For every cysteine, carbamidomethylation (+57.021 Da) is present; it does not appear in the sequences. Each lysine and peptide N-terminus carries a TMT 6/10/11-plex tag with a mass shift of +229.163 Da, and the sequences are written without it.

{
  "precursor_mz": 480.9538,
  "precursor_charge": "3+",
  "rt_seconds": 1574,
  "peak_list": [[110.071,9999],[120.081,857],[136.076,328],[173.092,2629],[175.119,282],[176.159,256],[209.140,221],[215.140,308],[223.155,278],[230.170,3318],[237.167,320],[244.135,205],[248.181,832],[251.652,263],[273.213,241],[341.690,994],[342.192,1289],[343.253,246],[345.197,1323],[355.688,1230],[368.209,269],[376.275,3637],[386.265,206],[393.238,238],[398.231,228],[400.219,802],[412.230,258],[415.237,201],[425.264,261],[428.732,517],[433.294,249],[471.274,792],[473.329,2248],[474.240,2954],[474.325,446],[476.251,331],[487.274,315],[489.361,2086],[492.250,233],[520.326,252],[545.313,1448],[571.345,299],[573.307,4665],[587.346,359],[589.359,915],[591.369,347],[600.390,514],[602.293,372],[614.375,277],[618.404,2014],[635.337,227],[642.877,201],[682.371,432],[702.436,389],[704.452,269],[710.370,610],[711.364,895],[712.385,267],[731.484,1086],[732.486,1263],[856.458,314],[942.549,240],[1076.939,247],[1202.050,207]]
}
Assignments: 376.275: y1 +K; 489.361: y2 +I; 618.404: y3 +E; 731.484: y4 +L; 345.197: b1 +N(+0.98); 474.240: b2 +E; 573.307: b3 +V; 710.370: b4 +H; 355.688: b4++; 412.230: b5++ +L; 600.390: y3-H2O; 545.313: a3; 682.371: a4; 110.071: imm H; 230.170: tag ion
ID: N(+0.98)EVHLEIK (firm)
Modifications: deamidation on N1 | Elemental formula: C59[13C]8H111N13[15N]2O19 | Theoretical neutral mass: 1439.8390 Da | Precursor mass error: +0.4 ppm | Share of listed intensity explained: 59% | Protein match: Neuronal cell adhesion molecule (NRCAM, Q92823) | Location: 536-543 | Protein's organism: Homo sapiens | Precursor neutral mass: 1439.840 Da

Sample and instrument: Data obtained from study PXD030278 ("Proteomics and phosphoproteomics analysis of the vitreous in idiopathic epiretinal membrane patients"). Sampled organism(s): Homo sapiens. Sample conditions: material: vitreous humor. Digestion was done with trypsin. Data were collected with HCD fragmentation on Orbitrap Exploris 480.